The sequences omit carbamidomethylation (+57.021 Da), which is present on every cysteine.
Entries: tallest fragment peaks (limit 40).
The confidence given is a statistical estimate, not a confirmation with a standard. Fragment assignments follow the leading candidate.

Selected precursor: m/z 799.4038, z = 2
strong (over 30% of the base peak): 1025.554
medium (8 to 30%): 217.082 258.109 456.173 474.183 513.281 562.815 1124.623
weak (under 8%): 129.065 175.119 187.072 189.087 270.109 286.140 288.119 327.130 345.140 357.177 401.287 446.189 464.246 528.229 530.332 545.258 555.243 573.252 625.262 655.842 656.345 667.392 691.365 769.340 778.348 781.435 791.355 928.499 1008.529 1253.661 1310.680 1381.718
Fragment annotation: 175.119 [y1] | 401.287 [y3] | 530.332 [y4] | 667.392 [y5] | 781.435 [y6] | 928.499 [y7] | 1025.554 [y8] | 513.281 [y8 2+] | 1124.623 [y9] | 562.815 [y9 2+] | 1253.661 [y10] | 1310.680 [y11] | 655.842 [y11 2+] | 1381.718 [y12] | 691.365 [y12 2+] | 217.082 [b2] | 288.119 [b3] | 345.140 [b4] | 474.183 [b5] | 573.252 [b6] | 1008.529 [y8-NH3] | 270.109 [b3-H2O] | 327.130 [b4-H2O] | 456.173 [b5-H2O] | 555.243 [b6-H2O] | 189.087 [a2] | 446.189 [a5] | 545.258 [a6] | 129.065 [int(AG)] | 187.072 [int(GE)] | 258.109 [int(EAG)] | 286.140 [int(GEV)] | 357.177 [int(AGEV)] | 656.345 [y11 2+ isotope]
Putative peptide: SEAGEVPFNHEILR [99%]
Elemental formula: C70H108N20O23
Theoretical neutral mass: 1596.7896 Da
Error: +2.1 ppm
Explained intensity: 93%
Organism: Homo sapiens

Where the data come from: The sample comes from Homo sapiens. The spectra were recorded with HCD fragmentation.